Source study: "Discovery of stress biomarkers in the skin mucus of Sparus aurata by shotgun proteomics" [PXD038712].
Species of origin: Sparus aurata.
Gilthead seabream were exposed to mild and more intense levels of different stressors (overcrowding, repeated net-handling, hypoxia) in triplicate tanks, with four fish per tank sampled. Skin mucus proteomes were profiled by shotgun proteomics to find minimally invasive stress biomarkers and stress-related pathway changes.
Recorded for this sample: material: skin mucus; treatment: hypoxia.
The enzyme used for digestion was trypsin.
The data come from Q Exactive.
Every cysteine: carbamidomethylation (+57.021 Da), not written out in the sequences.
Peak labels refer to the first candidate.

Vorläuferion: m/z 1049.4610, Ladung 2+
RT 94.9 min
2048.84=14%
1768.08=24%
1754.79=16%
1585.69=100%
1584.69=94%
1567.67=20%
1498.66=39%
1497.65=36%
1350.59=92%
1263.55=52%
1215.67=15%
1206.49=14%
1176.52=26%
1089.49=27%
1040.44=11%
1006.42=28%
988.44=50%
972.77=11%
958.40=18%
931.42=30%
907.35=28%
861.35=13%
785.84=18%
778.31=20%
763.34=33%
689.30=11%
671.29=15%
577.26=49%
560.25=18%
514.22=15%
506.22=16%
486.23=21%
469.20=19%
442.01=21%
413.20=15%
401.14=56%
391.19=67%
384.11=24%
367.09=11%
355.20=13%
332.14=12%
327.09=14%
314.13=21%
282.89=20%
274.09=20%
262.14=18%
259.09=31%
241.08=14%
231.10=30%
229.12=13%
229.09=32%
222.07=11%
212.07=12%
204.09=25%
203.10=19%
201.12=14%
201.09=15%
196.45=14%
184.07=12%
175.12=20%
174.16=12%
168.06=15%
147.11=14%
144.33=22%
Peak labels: 175.12 is y1 | 201.12 is internal IS | 212.07 is b2-NH3 | 229.09 is b2 | 327.09 is b3-NH3 | 384.11 is b4-NH3 | 391.19 is y3 | 401.14 is b4 | 486.23 is a5 | 506.22 is y4 | 514.22 is b5 | 577.26 is y5 | 763.34 is y6 | 931.42 is y8 | 988.44 is y9 | 1040.44 is p-H2O²⁺ | 1089.49 is y10 | 1176.52 is y11 | 1263.55 is y12 | 1350.59 is y13 | 1497.65 is y14 | 1498.66 is y14 M+1 | 1567.67 is y15-NH3 | 1584.69 is y15 | 1585.69 is y15 M+1 | 1754.79 is y17
Peptide candidates:
1. NNDGISFSSSTGPAWADSER | 0.99
Mods: none
Error: +1.9 ppm
Intensity explained: 59%
Species: Sparus aurata